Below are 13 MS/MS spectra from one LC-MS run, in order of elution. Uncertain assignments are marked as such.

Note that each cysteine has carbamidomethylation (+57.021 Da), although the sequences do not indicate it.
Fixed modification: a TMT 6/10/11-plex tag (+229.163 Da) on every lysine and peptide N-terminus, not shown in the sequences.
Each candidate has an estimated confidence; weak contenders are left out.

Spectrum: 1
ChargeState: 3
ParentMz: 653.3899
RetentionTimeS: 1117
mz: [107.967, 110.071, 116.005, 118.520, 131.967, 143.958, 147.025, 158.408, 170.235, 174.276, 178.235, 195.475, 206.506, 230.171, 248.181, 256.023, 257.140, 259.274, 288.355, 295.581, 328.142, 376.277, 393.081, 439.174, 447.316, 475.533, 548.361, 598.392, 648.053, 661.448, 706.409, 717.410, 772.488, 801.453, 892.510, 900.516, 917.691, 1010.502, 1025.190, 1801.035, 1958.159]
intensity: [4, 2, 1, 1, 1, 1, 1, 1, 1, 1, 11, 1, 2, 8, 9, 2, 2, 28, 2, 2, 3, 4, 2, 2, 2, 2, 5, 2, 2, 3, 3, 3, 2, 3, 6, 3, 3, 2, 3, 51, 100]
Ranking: none found

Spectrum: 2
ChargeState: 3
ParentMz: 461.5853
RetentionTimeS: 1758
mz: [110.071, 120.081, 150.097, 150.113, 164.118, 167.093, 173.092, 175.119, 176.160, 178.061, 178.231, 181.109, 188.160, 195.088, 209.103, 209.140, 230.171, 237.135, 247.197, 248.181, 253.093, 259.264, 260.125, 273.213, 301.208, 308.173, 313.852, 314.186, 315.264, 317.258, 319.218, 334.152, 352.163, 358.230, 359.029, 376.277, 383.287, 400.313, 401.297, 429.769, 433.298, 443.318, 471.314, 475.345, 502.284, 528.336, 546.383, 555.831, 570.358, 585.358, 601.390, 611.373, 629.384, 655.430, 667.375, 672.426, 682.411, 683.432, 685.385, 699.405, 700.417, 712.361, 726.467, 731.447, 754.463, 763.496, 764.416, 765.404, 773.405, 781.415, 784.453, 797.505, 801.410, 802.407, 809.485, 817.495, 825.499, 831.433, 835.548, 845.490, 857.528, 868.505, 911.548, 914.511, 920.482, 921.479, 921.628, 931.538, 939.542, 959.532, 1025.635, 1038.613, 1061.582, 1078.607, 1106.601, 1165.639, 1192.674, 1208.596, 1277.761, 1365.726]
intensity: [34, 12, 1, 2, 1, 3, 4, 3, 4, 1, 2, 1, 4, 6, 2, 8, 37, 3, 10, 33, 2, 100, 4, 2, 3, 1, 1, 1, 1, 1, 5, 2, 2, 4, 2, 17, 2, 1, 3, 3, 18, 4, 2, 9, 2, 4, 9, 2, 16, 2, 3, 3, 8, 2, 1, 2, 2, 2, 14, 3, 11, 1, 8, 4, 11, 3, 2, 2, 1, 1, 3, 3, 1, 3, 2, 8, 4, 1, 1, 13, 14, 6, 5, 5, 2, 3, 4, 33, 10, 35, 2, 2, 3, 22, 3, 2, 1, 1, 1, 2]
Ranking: no confident match
Part of the spectrum fits: QLGTAHAVK, 3+, precursor 461.62. Ions: y1+ 376.277, b2+ 471.314, y2+ 475.345, b3+ 528.336, y3+ 546.383, b4+ 629.384, b5+ 700.417, y8+ 1025.635

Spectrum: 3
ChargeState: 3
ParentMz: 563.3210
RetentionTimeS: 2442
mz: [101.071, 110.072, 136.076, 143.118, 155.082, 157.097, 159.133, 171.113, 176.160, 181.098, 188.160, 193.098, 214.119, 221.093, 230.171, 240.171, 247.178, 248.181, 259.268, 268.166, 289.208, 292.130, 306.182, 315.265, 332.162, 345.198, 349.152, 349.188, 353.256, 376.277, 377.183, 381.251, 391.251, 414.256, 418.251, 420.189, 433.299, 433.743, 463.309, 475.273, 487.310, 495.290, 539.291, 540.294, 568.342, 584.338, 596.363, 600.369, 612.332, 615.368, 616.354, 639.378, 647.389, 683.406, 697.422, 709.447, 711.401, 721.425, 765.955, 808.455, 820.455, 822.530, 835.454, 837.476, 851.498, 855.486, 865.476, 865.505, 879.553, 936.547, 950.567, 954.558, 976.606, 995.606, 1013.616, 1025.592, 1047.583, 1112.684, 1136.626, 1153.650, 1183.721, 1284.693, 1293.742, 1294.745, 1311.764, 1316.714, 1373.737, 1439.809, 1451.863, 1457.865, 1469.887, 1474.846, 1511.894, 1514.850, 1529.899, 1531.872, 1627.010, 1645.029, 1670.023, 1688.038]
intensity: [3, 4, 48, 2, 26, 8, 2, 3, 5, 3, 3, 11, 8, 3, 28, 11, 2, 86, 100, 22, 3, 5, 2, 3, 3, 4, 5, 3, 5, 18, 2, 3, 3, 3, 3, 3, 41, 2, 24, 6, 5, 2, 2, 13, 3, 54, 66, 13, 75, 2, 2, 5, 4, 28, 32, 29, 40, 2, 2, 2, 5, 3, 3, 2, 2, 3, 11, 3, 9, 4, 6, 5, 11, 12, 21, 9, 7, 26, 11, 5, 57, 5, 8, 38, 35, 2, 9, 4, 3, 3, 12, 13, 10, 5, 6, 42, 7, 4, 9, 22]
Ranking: unknown
Part of the spectrum fits: TSGHVPGIIYGK, 3+, precursor 563.00. Ions: y1+ 376.277, b2+ 418.251, y2+ 433.299, b3+ 475.273, y3+ 596.363, b4+ 612.332, y4+ 709.447, b5+ 711.401, b6+ 808.455, y5+ 822.530, b7+ 865.476, y6+ 879.553, y7+ 976.606

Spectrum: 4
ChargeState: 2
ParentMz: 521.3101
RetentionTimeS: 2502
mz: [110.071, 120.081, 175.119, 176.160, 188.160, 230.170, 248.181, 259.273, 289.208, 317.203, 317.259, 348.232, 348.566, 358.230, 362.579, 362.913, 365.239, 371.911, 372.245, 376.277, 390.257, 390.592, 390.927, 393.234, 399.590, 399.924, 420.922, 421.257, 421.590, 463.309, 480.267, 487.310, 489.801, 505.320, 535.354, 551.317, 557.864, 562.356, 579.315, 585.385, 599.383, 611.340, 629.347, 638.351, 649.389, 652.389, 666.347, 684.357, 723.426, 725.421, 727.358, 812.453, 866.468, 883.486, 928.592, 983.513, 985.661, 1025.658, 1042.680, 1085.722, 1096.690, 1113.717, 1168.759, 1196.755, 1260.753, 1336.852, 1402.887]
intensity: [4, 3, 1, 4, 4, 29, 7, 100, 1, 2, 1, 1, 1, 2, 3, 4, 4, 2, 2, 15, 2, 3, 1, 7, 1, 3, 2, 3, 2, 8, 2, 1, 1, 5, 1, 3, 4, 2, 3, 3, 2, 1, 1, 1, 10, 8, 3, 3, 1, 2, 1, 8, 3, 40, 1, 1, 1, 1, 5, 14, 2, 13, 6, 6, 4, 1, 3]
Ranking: unassigned
Part of the spectrum fits: KRLEGAM[+15.9949]PAFEK, 4+, precursor 520.81. Ions: y1+ 376.277, y2+ 505.320, y3+ 652.389, y4+ 723.426, b4+ 985.661, b5+ 1042.680, b6+ 1113.717, b7+ 1260.753

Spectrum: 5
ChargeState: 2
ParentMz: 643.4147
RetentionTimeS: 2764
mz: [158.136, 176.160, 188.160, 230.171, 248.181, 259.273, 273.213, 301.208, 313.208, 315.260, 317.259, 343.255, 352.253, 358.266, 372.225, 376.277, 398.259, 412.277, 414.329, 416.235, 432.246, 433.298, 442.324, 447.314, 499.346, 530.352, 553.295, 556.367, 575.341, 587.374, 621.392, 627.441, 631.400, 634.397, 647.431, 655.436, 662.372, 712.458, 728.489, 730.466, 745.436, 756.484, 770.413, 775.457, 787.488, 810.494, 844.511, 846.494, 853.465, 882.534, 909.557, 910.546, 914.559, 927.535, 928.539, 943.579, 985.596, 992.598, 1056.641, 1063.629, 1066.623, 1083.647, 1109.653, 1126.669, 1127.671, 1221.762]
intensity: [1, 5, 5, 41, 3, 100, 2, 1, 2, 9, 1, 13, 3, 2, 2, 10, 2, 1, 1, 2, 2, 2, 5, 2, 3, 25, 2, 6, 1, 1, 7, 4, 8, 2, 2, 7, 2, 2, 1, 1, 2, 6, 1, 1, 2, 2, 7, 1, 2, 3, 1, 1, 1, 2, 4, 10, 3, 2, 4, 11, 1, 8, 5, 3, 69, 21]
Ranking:
- AVVVSAPGK (prob. 50%)
- other (prob. 50%)
Matched peaks: [(230.171, "tag ion"), (273.213, "a1+"), (301.208, "b1+"), (358.266, "y1-H2O+"), (376.277, "y1+"), (433.298, "y2+"), (499.346, "b3+"), (530.352, "y3+"), (728.489, "a6+"), (756.484, "b6+"), (787.488, "y6+")]

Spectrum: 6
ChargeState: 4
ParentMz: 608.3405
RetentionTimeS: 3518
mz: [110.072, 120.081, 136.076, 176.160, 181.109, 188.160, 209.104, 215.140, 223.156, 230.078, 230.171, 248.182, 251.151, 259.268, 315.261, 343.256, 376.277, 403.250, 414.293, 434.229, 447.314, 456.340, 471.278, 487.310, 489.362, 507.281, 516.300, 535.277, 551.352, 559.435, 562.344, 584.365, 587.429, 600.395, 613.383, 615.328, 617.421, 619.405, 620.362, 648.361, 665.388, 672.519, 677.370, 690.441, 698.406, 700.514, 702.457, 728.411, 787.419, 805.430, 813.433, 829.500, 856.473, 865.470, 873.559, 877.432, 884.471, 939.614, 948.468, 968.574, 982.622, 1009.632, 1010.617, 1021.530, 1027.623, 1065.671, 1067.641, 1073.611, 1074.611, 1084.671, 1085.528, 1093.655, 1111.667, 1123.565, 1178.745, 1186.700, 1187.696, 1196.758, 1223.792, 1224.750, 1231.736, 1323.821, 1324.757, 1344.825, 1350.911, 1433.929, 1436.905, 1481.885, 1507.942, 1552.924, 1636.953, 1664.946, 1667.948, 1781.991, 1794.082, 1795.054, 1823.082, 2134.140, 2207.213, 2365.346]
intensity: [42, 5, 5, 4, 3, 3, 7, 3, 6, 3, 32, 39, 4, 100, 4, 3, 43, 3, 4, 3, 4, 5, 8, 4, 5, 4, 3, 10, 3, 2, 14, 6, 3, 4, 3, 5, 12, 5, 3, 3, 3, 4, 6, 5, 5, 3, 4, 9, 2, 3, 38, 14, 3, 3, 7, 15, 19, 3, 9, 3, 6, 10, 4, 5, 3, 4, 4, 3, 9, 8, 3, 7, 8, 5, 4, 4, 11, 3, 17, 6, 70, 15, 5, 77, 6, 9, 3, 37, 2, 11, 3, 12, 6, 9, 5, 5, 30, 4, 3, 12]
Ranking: not identified

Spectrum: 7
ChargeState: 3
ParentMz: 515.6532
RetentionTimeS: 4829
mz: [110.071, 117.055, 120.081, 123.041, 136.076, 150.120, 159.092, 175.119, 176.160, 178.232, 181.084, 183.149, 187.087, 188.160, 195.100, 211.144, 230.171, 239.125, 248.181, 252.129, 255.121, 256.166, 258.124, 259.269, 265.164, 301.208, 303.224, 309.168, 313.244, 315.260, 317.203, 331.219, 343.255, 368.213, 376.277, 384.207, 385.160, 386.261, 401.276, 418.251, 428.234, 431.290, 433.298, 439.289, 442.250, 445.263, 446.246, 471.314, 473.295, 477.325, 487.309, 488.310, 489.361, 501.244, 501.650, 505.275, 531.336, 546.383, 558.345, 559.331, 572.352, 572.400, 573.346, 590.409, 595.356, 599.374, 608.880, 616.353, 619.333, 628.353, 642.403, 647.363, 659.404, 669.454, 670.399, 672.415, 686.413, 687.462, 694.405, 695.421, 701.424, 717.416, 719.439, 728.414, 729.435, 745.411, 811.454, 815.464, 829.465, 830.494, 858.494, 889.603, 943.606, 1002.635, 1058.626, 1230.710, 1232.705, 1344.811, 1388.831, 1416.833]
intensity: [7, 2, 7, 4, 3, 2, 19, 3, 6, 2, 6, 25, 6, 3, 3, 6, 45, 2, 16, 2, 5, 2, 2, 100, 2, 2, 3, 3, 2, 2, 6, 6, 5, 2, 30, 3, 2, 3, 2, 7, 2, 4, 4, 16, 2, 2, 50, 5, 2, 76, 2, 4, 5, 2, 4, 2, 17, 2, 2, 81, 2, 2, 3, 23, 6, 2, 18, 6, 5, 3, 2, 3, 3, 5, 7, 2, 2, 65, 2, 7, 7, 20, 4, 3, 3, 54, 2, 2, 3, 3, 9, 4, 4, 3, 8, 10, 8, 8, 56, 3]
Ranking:
- SEIWIPITK (prob. 99%)
Mods: only the fixed ones
Elemental formula: C68[13C]8H123N13[15N]2O18
Cleavages seen: 8 of 8
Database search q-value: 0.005
Matched peaks: [(159.092, "imm W"), (183.149, "internal-IP-CO"), (211.144, "internal-IP"), (230.171, "tag ion"), (317.203, "b1+"), (376.277, "y1+"), (418.251, "a2+"), (428.234, "b2-H2O+"), (446.246, "b2+"), (477.325, "y2+"), (531.336, "a3+"), (559.331, "b3+"), (572.400, "y3-H2O+"), (590.409, "y3+"), (669.454, "y4-H2O+"), (687.462, "y4+"), (717.416, "a4+"), (745.411, "b4+"), (830.494, "a5+"), (858.494, "b5+")]

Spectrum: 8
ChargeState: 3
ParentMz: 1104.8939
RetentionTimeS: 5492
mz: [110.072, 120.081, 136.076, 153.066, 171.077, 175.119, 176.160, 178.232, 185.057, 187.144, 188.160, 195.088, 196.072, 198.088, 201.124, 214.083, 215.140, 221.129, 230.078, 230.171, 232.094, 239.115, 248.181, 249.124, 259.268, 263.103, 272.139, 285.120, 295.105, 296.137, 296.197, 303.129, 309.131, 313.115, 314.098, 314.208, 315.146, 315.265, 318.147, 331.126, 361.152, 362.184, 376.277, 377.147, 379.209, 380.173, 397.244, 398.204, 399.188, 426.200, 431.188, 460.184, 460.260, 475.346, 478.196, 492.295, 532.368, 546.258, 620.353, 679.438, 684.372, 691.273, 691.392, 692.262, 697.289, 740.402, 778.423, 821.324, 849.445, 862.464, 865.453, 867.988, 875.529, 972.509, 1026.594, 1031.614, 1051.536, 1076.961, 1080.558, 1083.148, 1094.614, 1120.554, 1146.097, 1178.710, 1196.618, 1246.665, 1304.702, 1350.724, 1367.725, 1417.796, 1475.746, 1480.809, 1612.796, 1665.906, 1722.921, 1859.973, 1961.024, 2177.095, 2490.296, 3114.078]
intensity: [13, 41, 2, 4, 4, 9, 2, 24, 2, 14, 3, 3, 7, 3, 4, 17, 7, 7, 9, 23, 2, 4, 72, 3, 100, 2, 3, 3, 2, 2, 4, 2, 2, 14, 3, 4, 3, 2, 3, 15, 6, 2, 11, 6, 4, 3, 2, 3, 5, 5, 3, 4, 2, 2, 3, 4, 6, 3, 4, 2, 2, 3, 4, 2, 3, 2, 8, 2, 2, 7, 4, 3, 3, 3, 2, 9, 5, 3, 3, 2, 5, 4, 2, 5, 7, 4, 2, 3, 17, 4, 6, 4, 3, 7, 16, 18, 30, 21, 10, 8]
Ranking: unassigned

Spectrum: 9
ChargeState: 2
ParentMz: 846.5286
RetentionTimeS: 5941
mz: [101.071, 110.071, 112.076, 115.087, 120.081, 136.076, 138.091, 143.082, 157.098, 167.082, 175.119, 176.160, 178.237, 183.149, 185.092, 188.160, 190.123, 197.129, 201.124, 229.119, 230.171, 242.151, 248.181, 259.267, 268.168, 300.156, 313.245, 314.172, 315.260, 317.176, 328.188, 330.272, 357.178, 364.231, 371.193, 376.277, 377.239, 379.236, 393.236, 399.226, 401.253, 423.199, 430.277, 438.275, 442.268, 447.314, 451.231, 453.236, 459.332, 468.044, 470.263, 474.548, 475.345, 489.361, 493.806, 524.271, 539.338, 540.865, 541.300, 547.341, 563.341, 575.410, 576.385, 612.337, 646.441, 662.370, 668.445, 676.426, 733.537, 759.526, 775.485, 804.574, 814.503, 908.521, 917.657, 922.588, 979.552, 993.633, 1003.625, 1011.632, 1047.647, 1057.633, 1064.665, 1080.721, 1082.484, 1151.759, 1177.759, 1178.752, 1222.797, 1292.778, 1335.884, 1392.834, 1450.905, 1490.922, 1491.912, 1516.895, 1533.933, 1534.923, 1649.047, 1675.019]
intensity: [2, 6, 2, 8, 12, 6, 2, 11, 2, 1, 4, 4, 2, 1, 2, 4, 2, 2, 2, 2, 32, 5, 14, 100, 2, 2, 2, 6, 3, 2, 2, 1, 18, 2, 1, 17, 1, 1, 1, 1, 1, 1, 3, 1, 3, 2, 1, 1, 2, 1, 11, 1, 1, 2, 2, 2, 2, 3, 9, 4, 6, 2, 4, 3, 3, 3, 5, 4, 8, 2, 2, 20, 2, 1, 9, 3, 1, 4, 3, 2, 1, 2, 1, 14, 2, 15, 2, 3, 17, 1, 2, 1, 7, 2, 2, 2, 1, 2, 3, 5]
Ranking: unknown

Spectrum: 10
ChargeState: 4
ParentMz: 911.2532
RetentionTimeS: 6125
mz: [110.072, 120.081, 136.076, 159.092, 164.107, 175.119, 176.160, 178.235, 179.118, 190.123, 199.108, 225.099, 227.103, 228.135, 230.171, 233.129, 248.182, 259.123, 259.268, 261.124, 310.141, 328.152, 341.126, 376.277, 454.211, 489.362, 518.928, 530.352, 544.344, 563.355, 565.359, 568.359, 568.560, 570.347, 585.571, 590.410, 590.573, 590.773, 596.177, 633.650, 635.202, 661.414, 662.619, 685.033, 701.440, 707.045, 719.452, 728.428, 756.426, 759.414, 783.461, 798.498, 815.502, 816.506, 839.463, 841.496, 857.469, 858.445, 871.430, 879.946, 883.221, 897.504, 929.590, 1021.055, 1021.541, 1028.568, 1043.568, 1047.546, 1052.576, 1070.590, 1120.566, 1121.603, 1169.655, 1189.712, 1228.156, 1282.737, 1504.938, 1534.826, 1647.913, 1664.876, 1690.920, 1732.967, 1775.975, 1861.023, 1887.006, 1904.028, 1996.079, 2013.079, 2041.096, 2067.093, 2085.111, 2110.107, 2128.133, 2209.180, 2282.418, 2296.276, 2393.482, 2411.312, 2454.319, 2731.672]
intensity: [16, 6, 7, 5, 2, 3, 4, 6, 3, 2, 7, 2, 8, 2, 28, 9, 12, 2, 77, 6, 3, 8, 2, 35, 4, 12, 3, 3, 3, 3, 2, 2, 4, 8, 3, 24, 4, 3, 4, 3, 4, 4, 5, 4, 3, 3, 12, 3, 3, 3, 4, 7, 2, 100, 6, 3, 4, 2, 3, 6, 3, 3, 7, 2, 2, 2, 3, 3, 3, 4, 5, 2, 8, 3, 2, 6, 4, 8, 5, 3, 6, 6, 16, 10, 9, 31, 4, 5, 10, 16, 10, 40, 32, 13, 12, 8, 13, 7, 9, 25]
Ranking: none found

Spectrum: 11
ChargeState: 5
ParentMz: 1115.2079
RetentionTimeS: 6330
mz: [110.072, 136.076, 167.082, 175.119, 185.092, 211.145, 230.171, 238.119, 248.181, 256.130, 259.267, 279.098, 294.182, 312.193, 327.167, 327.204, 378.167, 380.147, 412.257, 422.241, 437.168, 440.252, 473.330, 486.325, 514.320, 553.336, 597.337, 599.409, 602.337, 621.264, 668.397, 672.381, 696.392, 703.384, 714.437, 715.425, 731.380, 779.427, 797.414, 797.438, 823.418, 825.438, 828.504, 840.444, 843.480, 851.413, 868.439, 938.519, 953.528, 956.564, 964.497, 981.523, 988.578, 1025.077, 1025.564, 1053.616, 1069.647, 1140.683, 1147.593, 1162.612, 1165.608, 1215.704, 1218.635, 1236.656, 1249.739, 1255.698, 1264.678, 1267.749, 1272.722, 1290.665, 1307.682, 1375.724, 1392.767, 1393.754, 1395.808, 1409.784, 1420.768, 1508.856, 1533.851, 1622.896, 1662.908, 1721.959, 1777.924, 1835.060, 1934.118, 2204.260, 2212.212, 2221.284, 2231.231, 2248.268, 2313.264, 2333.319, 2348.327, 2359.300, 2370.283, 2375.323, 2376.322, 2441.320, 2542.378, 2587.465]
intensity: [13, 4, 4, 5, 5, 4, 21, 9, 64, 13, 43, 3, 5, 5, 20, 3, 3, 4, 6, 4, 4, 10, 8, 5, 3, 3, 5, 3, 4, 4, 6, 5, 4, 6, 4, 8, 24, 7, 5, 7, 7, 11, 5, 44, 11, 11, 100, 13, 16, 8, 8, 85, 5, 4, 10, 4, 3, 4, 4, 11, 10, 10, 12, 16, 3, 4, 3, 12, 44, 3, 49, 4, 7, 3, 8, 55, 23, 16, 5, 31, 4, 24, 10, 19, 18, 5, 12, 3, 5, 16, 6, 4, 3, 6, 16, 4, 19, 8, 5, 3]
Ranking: unassigned

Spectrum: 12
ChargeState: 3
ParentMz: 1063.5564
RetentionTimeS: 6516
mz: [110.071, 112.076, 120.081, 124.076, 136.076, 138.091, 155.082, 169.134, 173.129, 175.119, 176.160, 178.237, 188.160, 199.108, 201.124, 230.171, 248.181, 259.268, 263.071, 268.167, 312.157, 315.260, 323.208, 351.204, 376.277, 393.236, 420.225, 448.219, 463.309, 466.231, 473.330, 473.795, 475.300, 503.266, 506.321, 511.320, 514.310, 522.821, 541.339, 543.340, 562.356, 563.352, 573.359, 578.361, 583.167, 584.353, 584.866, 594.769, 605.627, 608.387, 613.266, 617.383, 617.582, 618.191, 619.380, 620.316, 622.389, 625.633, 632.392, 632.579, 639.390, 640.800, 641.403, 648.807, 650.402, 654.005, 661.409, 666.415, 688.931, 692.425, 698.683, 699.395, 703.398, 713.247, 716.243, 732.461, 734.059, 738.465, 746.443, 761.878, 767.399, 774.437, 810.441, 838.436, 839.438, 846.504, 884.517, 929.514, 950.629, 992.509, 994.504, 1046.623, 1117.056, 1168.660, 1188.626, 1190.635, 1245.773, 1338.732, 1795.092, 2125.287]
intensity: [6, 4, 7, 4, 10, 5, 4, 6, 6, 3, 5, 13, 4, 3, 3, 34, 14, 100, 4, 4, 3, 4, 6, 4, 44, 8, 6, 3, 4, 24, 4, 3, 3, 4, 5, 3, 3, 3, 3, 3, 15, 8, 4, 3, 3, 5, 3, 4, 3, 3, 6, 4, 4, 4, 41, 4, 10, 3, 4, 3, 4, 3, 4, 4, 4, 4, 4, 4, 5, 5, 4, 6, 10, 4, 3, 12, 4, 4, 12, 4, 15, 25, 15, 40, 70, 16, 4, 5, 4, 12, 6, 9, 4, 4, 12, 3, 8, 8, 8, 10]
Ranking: unassigned

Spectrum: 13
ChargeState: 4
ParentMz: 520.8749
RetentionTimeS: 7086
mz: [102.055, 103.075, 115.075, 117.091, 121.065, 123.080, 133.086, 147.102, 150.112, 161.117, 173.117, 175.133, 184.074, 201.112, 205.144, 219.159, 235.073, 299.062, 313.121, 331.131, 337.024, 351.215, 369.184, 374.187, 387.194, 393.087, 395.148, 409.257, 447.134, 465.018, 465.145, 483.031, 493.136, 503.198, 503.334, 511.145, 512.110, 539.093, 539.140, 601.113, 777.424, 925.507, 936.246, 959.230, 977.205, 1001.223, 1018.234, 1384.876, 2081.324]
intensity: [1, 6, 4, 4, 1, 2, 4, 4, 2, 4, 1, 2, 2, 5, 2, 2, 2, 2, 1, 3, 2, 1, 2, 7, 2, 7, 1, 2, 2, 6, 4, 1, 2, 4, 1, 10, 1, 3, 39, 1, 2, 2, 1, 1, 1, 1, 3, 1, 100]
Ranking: unassigned

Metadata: The sample originates from Bacillus subtilis PY79. The enzyme used for digestion was trypsin. MS/MS acquired on Orbitrap Fusion.